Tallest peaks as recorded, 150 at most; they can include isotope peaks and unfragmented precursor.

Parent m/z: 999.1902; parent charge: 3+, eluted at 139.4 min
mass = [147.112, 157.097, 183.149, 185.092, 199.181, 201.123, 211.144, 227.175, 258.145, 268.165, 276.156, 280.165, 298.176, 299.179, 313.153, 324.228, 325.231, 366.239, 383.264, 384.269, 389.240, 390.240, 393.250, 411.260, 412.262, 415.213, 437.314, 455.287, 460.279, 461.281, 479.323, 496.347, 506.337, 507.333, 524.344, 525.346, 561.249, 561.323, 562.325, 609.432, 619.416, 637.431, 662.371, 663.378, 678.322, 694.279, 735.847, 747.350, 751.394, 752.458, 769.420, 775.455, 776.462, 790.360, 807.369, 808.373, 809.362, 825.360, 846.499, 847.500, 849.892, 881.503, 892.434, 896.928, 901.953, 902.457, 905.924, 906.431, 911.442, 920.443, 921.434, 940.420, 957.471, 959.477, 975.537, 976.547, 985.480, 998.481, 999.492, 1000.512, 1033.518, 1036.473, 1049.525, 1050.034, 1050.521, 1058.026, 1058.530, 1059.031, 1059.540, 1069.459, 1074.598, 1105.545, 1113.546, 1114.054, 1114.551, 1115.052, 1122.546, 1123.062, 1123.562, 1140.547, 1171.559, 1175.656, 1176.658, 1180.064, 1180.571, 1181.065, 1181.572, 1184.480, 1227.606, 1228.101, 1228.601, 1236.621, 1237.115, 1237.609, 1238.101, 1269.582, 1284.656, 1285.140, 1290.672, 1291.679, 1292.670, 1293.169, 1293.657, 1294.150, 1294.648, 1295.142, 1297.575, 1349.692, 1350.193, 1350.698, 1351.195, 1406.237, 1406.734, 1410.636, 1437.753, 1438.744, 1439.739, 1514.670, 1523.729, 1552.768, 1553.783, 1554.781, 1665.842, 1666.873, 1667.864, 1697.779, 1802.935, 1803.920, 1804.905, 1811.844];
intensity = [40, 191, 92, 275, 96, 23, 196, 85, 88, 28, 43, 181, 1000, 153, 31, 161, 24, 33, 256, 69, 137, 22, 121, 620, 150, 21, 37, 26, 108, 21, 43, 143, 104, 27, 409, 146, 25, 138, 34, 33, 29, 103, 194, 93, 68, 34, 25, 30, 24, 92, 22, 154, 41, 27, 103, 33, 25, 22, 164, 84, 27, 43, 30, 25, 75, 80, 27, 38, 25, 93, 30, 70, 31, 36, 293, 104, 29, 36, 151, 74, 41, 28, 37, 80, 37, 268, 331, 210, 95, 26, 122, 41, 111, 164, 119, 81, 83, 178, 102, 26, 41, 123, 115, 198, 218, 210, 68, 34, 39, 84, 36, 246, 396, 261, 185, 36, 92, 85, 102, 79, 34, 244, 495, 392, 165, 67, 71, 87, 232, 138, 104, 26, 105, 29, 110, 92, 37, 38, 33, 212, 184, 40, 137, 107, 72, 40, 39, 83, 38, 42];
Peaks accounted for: 147.112 [y(1)], 276.156 [y(2)], 389.240 [y(3)], 460.279 [y(4)], 561.323 [y(5)], 662.371 [y(6)], 775.455 [y(7)], 846.499 [y(8)], 975.537 [y(9)], 1074.598 [y(10)], 1175.656 [y(11)], 1290.672 [y(12)], 1437.753 [y(13)], 1552.768 [y(14)], 1665.842 [y(15)], 1802.935 [y(16)], 901.953 [y(16)^2], 1058.026 [y(19)^2], 1122.546 [y(20)^2], 1180.064 [y(21)^2], 1236.621 [y(22)^2], 1293.169 [y(23)^2], 1349.692 [y(24)^2], 1406.237 [y(25)^2], 185.092 [b(2)], 298.176 [b(3)], 411.260 [b(4)], 524.344 [b(5)], 637.431 [b(6)], 752.458 [b(7)], 881.503 [b(8)], 258.145 [y(2)-H2O], 1049.525 [y(19)-NH3^2], 1113.546 [y(20)-H2O^2], 1171.559 [y(21)-NH3^2], 1227.606 [y(22)-H2O^2], 1228.101 [y(22)-NH3^2], 1284.656 [y(23)-NH3^2], 280.165 [b(3)-H2O], 393.250 [b(4)-H2O], 506.337 [b(5)-H2O], 619.416 [b(6)-H2O], 157.097 [a(2)], 383.264 [a(4)], 496.347 [a(5)], 609.432 [a(6)], 183.149 [internal-PL-CO], 199.181 [internal-LL-CO], 201.123 [internal-TV], 211.144 [internal-PL], 227.175 [internal-LL], 313.153 [internal-PTN], 324.228 [internal-PLL], 437.314 [internal-PLLL], 455.287 [internal-LLLD], 678.322 [internal-PTNHLD], 299.179 [b(3) isotope], 325.231 [internal-PLL isotope], 384.269 [a(4) isotope], 390.240 [y(3) isotope], 412.262 [b(4) isotope], 461.281 [y(4) isotope], 525.346 [b(5) isotope], 562.325 [y(5) isotope], 663.378 [y(6) isotope], 776.462 [y(7) isotope], 847.500 [y(8) isotope], 902.457 [y(16)^2 isotope], 976.547 [y(9) isotope], 1050.034 [y(19)-NH3^2 isotope], 1058.530 [y(19)^2 isotope], 1059.031 [y(19)^2 2nd isotope], 1059.540 [y(19)^2 3rd isotope], 1114.054 [y(20)-H2O^2 isotope], 1114.551 [y(20)-H2O^2 2nd isotope], 1115.052 [y(20)-H2O^2 3rd isotope], 1176.658 [y(11) isotope], 1180.571 [y(21)^2 isotope], 1181.065 [y(21)^2 2nd isotope], 1181.572 [y(21)^2 3rd isotope], 1228.601 [y(22)-NH3^2 isotope], 1237.115 [y(22)^2 isotope], 1237.609 [y(22)^2 2nd isotope], 1238.101 [y(22)^2 3rd isotope], 1291.679 [y(12) isotope], 1350.193 [y(24)^2 isotope], 1350.698 [y(24)^2 2nd isotope], 1351.195 [y(24)^2 3rd isotope], 1438.744 [y(13) isotope], 1439.739 [y(13) 2nd isotope], 1553.783 [y(14) isotope], 1554.781 [y(14) 2nd isotope]
Candidate peptides:
1. SPLLLLDEPTNHLDFDTVEALTTALEK | 99%
Modified residues: none | Chemical formula: C134H215N31O46 | Monoisotopic mass: 2994.5437 Da | Backbone bonds with an ion: 23 of 26 | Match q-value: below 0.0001 | Neutral mass: 2994.549 Da | Order taken from the database: S1-P2, P9-N11

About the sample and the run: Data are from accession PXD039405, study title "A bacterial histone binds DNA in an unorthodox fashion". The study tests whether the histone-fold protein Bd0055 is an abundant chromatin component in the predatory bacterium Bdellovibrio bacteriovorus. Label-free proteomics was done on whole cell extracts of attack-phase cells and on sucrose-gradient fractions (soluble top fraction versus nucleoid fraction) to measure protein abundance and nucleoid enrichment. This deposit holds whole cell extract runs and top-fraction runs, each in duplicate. The sample: organism: Bdellovibrio bacteriovorus; material: cells; extract: whole cell extract; method: Q Exactive, HCD, 120 min gradient. The proteins underwent trypsin digestion. Note that fragmentation was by HCD.